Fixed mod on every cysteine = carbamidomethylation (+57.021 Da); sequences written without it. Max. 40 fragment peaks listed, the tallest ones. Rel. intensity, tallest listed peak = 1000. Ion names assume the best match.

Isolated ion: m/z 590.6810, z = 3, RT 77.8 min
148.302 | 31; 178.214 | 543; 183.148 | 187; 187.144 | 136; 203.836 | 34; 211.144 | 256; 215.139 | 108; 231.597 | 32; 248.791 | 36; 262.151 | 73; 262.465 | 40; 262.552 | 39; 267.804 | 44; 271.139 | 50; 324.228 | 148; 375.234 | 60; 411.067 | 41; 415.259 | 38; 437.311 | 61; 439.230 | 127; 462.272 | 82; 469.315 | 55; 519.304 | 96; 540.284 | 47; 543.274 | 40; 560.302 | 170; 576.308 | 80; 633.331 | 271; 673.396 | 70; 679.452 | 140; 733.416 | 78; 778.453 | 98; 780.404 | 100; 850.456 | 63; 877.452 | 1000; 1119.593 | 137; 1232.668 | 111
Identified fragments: 183.148 [internal PL-28] | 187.144 [a2] | 211.144 [internal PL] | 215.139 [b2] | 262.151 [y2] | 324.228 [internal PLI] | 375.234 [y3] | 437.311 [internal PLIL] | 439.230 [y8(2+)] | 462.272 [y4] | 469.315 [internal ILK(gg)] | 519.304 [y13(3+)] | 560.302 [y9(2+)] | 576.308 [y5] | 633.331 [y6] | 673.396 [y11(2+)] | 679.452 [internal PLILK(gg)] | 778.453 [y13(2+)] | 780.404 [y7] | 877.452 [y8] | 1119.593 [y9] | 1232.668 [y10]
Candidate sequences:
1) LTPLILK(gg)PFGNSISR - 99%
Modifications: a diglycine remnant of ubiquitin on K7
Molecular formula: C81H136N22O22
Calculated mass: 1769.0200 Da
Species: Homo sapiens
Observed mass: 1769.021 Da
Residues whose order the peaks leave open: L1-T2, P3-L4, S14-R15

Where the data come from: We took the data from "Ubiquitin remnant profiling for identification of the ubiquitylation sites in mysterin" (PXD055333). Species: Homo sapiens. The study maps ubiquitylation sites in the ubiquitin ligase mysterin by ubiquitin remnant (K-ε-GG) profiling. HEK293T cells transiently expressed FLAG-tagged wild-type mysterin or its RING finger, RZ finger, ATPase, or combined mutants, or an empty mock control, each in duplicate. Sample details: strain: HEK293T; material: cells; genotype: mysterin ATPase mutant (K2426A/K2775A) overexpression; extract: K-ε-GG ubiquitin remnant peptide enrichment. The peptides result from digestion with trypsin. Instrument and fragmentation method: Orbitrap Fusion Lumos, HCD.